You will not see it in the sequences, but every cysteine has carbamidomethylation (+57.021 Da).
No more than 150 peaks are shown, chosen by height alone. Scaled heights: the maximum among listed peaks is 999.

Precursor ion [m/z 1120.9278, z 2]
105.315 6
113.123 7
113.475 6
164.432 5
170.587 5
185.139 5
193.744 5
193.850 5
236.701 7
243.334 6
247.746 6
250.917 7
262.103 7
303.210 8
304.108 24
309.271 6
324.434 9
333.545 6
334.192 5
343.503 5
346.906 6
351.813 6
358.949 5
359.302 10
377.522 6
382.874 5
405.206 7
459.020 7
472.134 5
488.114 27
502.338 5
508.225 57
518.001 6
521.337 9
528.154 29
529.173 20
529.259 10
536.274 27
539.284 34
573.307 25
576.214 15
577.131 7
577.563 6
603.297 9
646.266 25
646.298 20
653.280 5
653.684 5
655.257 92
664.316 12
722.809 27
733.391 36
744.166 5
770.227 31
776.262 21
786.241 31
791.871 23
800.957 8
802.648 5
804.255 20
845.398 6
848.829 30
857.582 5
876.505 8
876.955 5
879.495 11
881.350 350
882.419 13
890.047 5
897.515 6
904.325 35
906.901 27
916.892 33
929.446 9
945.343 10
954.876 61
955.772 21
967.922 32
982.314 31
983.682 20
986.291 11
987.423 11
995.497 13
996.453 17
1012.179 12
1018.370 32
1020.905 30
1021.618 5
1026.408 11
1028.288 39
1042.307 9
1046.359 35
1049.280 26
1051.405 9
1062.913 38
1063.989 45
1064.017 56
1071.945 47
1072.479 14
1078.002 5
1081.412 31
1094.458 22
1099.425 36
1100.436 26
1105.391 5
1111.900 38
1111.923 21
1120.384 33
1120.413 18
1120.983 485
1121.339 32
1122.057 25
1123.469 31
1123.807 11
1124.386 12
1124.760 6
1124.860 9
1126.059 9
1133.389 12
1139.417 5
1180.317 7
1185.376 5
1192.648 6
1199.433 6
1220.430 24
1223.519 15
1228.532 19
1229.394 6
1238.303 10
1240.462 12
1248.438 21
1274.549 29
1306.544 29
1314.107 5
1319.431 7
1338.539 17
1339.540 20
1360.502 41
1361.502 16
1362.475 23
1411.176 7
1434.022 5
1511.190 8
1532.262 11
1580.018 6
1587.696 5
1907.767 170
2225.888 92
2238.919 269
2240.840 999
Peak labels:
508.225	y4
655.257	y5 +M[Oxidation]
881.350	y7 +PE
1223.519	y10 +DNI
1338.539	y11 +D
1020.905	y17++
804.255	b7
1018.370	b9 +VD
1133.389	b10 +D
1360.502	b12 +NI
1274.549	y11-CH4SO
1907.767	y16-H2O
954.876	y16-NH3++
528.154	b5-H2O
786.241	b7-H2O
1229.394	b11-H2O
776.262	a7
1105.391	a10
1071.945	precursor-H3PO4++
1111.923	precursor-H2O++
1339.540	y11 isotope
1361.502	b12 isotope
Leading candidate: EADDDEEVDDNIPEM[Oxidation]PS[Phospho]PK
Conf.: fairly confident
Modified residues: oxidation on M15 and phosphorylation on S17
Monoisotopic mass: 2239.8352 Da
Mass error: +2.6 ppm
Bond coverage: 8 of 18
Source protein: DNA (cytosine-5)-methyltransferase 1 (DNMT1, P26358)
Position in protein: 698-716
Species: Homo sapiens
Residues the ladder does not order: E1-A2, D3-E7, N11-I12, P13-E14, P16-K19

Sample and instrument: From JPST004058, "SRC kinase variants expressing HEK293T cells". Sample species: Homo sapiens. The enzyme used for digestion was trypsin.